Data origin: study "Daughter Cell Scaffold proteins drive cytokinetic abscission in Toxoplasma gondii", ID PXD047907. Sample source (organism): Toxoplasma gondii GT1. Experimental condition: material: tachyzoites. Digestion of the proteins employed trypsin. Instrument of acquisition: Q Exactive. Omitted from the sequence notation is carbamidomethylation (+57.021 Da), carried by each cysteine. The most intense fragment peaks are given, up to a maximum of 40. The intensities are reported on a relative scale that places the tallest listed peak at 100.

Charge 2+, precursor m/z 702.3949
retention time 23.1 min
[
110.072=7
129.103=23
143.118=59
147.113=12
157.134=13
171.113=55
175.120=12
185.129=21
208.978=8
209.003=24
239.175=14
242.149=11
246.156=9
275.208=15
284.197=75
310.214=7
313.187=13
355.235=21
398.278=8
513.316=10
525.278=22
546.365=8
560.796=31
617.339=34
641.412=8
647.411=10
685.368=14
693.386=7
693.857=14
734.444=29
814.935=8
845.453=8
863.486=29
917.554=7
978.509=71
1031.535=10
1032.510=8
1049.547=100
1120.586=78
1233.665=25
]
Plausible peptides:
#1 GILAADESTGTIKK	0.99
Modified residues: none
Elemental formula: C60H106N16O22
Precursor mass error: +6.0 ppm
Intensity explained: 80%
Bonds covered: 10 of 13
Taxon: Toxoplasma gondii
Neutral mass: 1402.775 Da
Order not shown by the fragments: G1-I2, G10-I12
Identified fragments:
[
110.072=7 ?
129.103=23 y1-18
143.118=59 a2
147.113=12 y1
157.134=13 LA-28 internal
171.113=55 b2
175.120=12 ?
185.129=21 LA internal
208.978=8 ?
209.003=24 ?
239.175=14 ?
242.149=11 ?
246.156=9 ?
275.208=15 y2
284.197=75 b3
310.214=7 ?
313.187=13 ?
355.235=21 b4
398.278=8 ?
513.316=10 ?
525.278=22 y10^2+
546.365=8 y5
560.796=31 y11^2+
617.339=34 y12^2+
641.412=8 ?
647.411=10 y6
685.368=14 ?
693.386=7 precursor-18^2+
693.857=14 ?
734.444=29 y7
814.935=8 ?
845.453=8 ?
863.486=29 y8
917.554=7 ?
978.509=71 y9
1031.535=10 y10-18
1032.510=8 ?
1049.547=100 y10
1120.586=78 y11
1233.665=25 y12
]